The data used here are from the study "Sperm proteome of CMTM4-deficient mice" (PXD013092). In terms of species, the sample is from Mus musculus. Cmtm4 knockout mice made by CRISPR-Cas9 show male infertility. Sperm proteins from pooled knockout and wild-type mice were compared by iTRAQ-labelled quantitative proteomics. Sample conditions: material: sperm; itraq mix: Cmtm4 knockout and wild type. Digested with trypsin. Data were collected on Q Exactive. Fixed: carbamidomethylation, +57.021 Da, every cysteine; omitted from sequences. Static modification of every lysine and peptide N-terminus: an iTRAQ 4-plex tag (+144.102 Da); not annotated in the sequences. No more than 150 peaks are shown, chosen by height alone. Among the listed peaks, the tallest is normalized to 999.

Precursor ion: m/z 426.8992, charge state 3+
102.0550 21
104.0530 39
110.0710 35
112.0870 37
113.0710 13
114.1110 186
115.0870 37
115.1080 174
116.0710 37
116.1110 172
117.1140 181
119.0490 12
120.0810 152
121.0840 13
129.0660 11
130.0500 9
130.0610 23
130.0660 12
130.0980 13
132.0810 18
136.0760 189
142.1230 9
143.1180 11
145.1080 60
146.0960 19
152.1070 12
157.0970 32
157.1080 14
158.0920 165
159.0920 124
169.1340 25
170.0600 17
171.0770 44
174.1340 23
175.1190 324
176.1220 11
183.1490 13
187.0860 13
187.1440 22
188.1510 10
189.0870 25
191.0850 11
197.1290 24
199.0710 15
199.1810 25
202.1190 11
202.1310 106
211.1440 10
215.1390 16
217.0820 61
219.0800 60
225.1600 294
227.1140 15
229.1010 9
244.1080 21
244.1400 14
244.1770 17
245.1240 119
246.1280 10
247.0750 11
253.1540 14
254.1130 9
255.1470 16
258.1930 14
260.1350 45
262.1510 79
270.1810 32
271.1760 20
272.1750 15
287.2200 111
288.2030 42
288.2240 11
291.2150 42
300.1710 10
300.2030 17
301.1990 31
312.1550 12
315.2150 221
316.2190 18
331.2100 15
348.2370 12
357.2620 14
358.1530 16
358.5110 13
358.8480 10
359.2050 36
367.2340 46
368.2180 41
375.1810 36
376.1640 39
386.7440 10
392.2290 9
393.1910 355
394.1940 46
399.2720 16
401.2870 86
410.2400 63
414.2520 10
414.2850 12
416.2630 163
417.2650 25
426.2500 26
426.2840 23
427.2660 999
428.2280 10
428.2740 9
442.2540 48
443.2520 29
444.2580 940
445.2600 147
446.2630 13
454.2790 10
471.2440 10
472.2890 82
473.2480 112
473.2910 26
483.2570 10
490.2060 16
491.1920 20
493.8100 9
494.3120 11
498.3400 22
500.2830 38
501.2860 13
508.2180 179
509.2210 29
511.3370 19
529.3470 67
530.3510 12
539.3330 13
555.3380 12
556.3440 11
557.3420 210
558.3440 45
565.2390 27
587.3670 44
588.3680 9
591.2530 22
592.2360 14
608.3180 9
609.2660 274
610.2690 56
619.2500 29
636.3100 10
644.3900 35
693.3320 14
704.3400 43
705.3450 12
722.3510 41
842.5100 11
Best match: GLEILTDMSR [99%]
PTMs: only the fixed ones
Elemental formula: C51[13C]3H95N14[15N]O18S
Calculated mass: 1277.6771 Da
Error: -1.1 ppm
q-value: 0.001
Protein match: T-complex protein 1 subunit delta (Cct4, P80315)
Location: 144-153
Marked peaks: imm(E) at 102.0550, imm(M) at 104.0530, imm(R-17) at 112.0870, reporter at 114.1110, reporter at 115.1080, reporter at 116.1110, reporter at 117.1140, tag ion at 145.1080, y1-18 at 157.1080, y1-17 at 158.0920, a1 at 174.1340, y1 at 175.1190, y1 13C at 176.1220, internal LT-28 at 187.1440, internal TD-28 at 189.0870, internal MS-28 at 191.0850, internal LT-18 at 197.1290, internal TD-18 at 199.0710, b1 at 202.1310, internal LT at 215.1390, internal TD at 217.0820, internal MS at 219.0800, y2-18 at 244.1400, y2-17 at 245.1240, y2-17 13C at 246.1280, internal DM at 247.0750, y2 at 262.1510, a2 at 287.2200, a2 13C at 288.2240, b2 at 315.2150, b2 13C at 316.2190, y3-18 at 375.1810, y3-17 at 376.1640, y3 at 393.1910, y3 13C at 394.1940, a3 at 416.2630, a3 13C at 417.2650, internal ILTD at 443.2520, b3 at 444.2580, b3 13C at 445.2600, b3 13C2 at 446.2630, y4-18 at 490.2060, y4-17 at 491.1920, y4 at 508.2180, y4 13C at 509.2210, a4 at 529.3470, a4 13C at 530.3510, b4-18 at 539.3330, b4 at 557.3420, b4 13C at 558.3440, y5-18 at 591.2530, y5-17 at 592.2360, y5 at 609.2660, y5 13C at 610.2690, y6-18 at 704.3400, y6-18 13C at 705.3450, y6 at 722.3510